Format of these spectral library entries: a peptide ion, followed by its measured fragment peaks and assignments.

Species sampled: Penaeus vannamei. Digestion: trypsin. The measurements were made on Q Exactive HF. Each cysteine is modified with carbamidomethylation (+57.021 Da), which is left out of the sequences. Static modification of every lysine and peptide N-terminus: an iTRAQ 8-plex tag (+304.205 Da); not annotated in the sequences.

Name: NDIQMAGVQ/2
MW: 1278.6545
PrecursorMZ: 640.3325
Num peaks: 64
101.071 9 imm Q
104.053 10 imm M
105.066 7
110.072 24
129.102 8
130.050 27 y1-NH3
136.075 7
139.086 9
141.094 15
143.101 31
143.110 14
145.099 49
145.110 13
147.076 56 y1
147.110 14
149.116 9
156.077 9
157.097 10
158.081 10
159.091 8
159.103 13
160.087 11
161.110 14
163.097 9
163.111 28
175.119 23
183.149 9
201.182 100
203.183 18
205.190 11
219.192 70
220.632 7
221.194 14
223.200 7
226.118 8
233.131 7
242.149 7
253.079 32
305.208 30 intact tag
323.217 7
367.120 8
404.277 9
407.177 8
440.277 23
451.315 44
468.273 43
517.359 7
534.273 25 b2
607.882 16
608.375 9
625.362 21
626.356 14
647.357 12 b3
654.354 10
775.423 23 b4
811.436 14
851.403 8
906.459 10 b5
974.501 42
977.496 12 b6
1034.515 12 b7
1060.516 10
1118.589 9
1136.599 15
Reliability: secure, 99%